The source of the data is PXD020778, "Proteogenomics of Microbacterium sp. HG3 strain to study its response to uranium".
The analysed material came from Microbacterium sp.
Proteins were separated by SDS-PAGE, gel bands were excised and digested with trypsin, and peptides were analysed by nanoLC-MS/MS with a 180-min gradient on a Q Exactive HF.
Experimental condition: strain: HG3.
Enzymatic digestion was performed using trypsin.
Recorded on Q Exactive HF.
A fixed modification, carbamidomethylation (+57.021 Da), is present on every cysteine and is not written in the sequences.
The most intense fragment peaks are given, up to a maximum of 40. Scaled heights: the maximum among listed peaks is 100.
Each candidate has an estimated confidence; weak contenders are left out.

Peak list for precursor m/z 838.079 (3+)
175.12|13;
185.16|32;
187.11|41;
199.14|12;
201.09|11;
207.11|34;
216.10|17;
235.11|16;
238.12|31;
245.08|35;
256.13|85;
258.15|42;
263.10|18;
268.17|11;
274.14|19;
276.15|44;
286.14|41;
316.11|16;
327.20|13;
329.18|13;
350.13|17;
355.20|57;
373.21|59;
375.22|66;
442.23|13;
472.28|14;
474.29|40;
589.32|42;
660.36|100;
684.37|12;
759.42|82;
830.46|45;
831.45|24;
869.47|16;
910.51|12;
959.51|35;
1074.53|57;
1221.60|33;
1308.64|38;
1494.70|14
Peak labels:
* 276.15 = y_2
* 375.22 = y_3
* 474.29 = y_4
* 589.32 = y_5
* 660.36 = y_6
* 759.42 = y_7
* 830.46 = y_8
* 959.51 = y_9
* 1074.53 = y_10
* 1221.60 = y_11
* 1308.64 = y_12
* 1494.70 = y_13
* 187.11 = b_2
* 274.14 = b_3
* 373.21 = b_4
* 472.28 = b_5
* 258.15 = y_2-H2O
* 256.13 = b_3-H2O
* 355.20 = b_4-H2O
* 869.47 = b_9-H2O
* 199.14 = VV internal
* 201.09 = EA internal
* 207.11 = SF-CO internal
* 216.10 = SQ internal
* 235.11 = SF internal
* 245.08 = DE internal
* 263.10 = FD internal
* 286.14 = VAD internal
* 316.11 = DEA internal
* 329.18 = SQL internal
* 350.13 = SFD internal
Plausible peptides:
#1 VSSVVSQLSMWSFDEAVADVVEK	99%
Modified residues: none | Formula: C111H174N26O38S | Theoretical neutral mass: 2511.2203 Da | Bond coverage: 16 of 22 | Measured neutral mass: 2511.215 Da | Order taken from the database: V1-S2, S6-M10, E22-K23